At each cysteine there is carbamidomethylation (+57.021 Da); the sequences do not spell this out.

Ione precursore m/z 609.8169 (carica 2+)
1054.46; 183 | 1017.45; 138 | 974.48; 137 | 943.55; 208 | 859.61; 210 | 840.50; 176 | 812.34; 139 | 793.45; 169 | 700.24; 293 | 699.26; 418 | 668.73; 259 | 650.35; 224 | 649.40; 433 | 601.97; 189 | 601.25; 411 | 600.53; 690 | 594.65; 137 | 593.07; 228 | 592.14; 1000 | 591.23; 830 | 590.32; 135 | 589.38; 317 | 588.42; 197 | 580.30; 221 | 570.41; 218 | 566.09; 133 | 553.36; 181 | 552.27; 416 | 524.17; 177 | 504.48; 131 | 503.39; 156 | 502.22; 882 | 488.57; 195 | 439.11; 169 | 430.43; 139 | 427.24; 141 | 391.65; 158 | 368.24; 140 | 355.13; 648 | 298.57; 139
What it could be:
1. EDDPLFLELK (fairly confident, 90%)
Modifications: none | Calculated monoisotopic mass: 1217.6180 Da | Error: +1.0 ppm | Explained intensity: 40% | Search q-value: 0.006 | Precursor neutral mass: 1217.619 Da | Order taken from the database: E1-D2, P4-L5, L7-K10
What each peak is: y4 = 502.22 | precursor-H2O(2+) = 600.53 | y5 = 649.40 | b6-H2O = 699.26 | b5-H2O = 552.27 | y5+i = 650.35 | b5 = 570.41 | y7 = 859.61 | b9-H2O = 1054.46 | b5-H2O+i = 553.36 | b4-H2O = 439.11 | y4+i = 503.39 | y7(2+) = 430.43 | b7-H2O = 812.34 | y8 = 974.48

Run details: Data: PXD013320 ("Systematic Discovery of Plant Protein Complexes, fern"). The sample derives from Ceratopteris richardii. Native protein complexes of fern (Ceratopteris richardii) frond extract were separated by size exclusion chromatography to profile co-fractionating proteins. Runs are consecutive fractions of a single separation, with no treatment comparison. The sample: run type: fraction series; material: frond extract; extract: native extract, size exclusion chromatography. Proteolysis: trypsin. The instrument used was Orbitrap Fusion. MS2 resolution: low (0.5 m/z tolerance).